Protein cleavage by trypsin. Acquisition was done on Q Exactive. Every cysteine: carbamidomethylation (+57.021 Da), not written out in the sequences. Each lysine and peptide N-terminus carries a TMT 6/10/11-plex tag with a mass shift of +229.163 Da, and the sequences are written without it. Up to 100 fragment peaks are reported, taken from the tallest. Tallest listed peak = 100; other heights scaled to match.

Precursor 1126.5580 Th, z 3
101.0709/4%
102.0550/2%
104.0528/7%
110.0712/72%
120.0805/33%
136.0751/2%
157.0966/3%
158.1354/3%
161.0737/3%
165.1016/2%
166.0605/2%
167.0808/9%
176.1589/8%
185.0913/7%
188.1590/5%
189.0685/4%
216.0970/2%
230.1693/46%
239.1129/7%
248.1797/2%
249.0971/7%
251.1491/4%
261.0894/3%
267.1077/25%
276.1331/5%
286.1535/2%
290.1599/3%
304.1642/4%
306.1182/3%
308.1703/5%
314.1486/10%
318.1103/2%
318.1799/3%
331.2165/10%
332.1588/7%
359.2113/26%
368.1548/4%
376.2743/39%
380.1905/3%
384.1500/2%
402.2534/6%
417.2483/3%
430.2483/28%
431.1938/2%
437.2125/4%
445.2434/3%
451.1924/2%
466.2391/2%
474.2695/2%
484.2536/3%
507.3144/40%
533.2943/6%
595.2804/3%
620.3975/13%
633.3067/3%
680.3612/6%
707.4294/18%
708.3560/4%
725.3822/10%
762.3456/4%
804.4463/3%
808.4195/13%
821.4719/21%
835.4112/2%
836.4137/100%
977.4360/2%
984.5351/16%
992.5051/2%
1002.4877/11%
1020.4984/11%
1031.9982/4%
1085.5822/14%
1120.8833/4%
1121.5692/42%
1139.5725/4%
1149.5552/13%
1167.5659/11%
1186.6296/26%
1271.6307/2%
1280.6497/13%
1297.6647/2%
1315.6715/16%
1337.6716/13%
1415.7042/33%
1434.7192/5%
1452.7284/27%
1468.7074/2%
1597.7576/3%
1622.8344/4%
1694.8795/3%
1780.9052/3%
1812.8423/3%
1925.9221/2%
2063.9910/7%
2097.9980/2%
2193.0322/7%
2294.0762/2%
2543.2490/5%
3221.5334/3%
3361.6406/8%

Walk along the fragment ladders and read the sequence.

Since the precursor at m/z 1126.5580 has charge 3+, its neutral mass is 3376.652 Da.

Starting from water plus a proton (19.018), the y series reads from the C-terminus:
y1 376.2743: +357.2565 = K(+229.16)
y2 507.3144: +131.0401 = M
y3 620.3975: +113.0831 = L/I
y4 707.4294: +87.0319 = S
y5 821.4719: +114.0425 = N
y6 984.5351: +163.0632 = Y
y7 1085.5822: +101.0471 = T
y8 1186.6296: +101.0474 = T
y9 1315.6715: +129.0419 = E
y10 1452.7284: +137.0569 = H
y12 1622.8344: +170.1060 = possibly A + V, or G + L/I
y14 1780.9052: +158.0708 = possibly A + S, or G + T
y(n) 2097.9980: +317.0928 = residues left unassigned
Spacing between the final y ion and MH+: 1279.66 = residues left unassigned

Take a proton (1.007) as the start and read the b series from the N-terminus:
b1 359.2113: +358.2040 = E with the terminal +229.16
b2 430.2483: +71.0370 = A
b4 708.3560: +278.1077 = possibly D + Y, or F + M
b5 836.4137: +128.0577 = Q
b7 1020.4984: +184.0847 = possibly P + S
b8 1167.5659: +147.0675 = F
b9 1280.6497: +113.0838 = L/I
b10 1337.6716: +57.0219 = G
b11 1468.7074: +131.0358 = M
b12 1597.7576: +129.0502 = E
b(n) 1812.8423: +215.0847 = possibly N + T, or Q + S
b(n) 1925.9221: +113.0798 = L/I

From b 1812.8423, y 1622.8344 and the neutral mass: 57.01 = G

That gives EA{278.1077}Q{184.0847}FLGME{158.0708}GLHETTYNSLMK; these steps do not settle the rest. I and L are not distinguished.

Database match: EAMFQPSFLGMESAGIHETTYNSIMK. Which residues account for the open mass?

MF weighs 278.109, for the gap of 278.1077.
PS weighs 184.085, for the gap of 184.0847.
SA weighs 158.069, for the gap of 158.0708.
Peptide mass: 3376.655 Da (calculated).

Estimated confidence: very strong, 99%
Fragment annotation:
Imm-Q: 101.0709
Imm-E: 102.0550
Imm-M: 104.0528
Imm-H: 110.0712
Imm-F: 120.0805
Imm-Y: 136.0751
internal PS-CO: 157.0966
internal GM-CO: 161.0737
internal PS-H2O: 167.0808
internal PS: 185.0913
internal GM: 189.0685
internal SAG: 216.0970
whole tag: 230.1693
internal HE-CO: 239.1129
internal HE-H2O: 249.0971
internal IH: 251.1491
internal ME: 261.0894
internal HE: 267.1077
internal FQ: 276.1331
internal GIH: 308.1703
internal PSF-H2O: 314.1486
internal GME: 318.1103
internal FLG: 318.1799
a1+: 331.2165
internal PSF: 332.1588
b1+: 359.2113
internal HET: 368.1548
y1+: 376.2743
internal IHE: 380.1905
a2+: 402.2534
b2+: 430.2483
internal LGME: 431.1938
internal GIHE: 437.2125
internal PSFL: 445.2434
y6-NH3++: 484.2536
y2+: 507.3144
a3+: 533.2943
y3+: 620.3975
internal PSFLGM: 633.3067
a4+: 680.3612
y4+: 707.4294
b4+: 708.3560
y5-NH3+: 804.4463
a5+: 808.4195
y5+: 821.4719
b5+: 836.4137
y6+: 984.5351
a7+: 992.5051
b7-H2O+: 1002.4877
b7+: 1020.4984
b17++: 1031.9982
y7+: 1085.5822
prec-NH3+++: 1120.8833
a8+: 1139.5725
b8-H2O+: 1149.5552
b8+: 1167.5659
y8+: 1186.6296
y21++: 1271.6307
b9+: 1280.6497
y9-H2O+: 1297.6647
y9+: 1315.6715
b10+: 1337.6716
y10-H2O+: 1434.7192
y10+: 1452.7284
b11+: 1468.7074
b12+: 1597.7576
y12+: 1622.8344
y14+: 1780.9052
b15+: 1812.8423
b16+: 1925.9221
y17+: 2097.9980